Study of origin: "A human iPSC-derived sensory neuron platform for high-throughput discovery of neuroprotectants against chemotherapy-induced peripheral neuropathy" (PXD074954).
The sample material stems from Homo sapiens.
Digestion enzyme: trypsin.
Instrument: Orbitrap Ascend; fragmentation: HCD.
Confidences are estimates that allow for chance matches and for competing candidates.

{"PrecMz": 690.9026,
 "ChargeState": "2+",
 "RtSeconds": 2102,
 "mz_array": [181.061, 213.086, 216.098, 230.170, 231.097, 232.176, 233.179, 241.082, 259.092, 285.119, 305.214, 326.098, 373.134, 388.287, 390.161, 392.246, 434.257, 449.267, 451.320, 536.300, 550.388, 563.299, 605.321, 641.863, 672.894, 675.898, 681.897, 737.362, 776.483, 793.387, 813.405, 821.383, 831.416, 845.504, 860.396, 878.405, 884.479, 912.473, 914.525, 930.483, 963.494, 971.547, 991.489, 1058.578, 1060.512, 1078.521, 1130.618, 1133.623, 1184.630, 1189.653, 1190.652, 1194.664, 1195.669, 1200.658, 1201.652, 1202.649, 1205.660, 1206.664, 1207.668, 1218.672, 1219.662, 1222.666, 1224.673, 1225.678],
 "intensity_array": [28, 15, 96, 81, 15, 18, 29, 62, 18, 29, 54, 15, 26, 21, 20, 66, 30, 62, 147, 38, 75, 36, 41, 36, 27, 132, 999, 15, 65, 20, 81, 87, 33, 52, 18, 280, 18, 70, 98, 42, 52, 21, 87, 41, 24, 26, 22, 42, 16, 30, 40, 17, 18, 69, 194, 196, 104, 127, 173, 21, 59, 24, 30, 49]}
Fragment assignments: y1 +K[TMTpro] (451.32); y2 +V (550.39); y4 +PE (776.48); y5 +S[Dehydrated] (845.50); b1 +[TMTpro]-S (392.25); b2 +G (449.27); b3 +S (536.30); b4 +S[Dehydrated] (605.32); b6 +PE (831.42); b7 +V (930.48); y6-H2O (914.53); y7-H2O (971.55); b6-H2O (813.41); b7-H2O (912.47); precursor-H2O²⁺ (681.90); intact tag (305.21)
Top candidate: [TMTpro]-SGSS[Dehydrated]PEVK[TMTpro] (prob. 90%)
Molecular formula: C48[13C]14H103N11[15N]4O19; Calculated mass: 1379.7906 Da; Share of listed intensity explained: 42%; Backbone bonds with an ion: 6 of 7; Protein match: Serine/arginine repetitive matrix protein 2 (SRRM2, Q9UQ35); Position in protein: 1598-1605; Taxon: Homo sapiens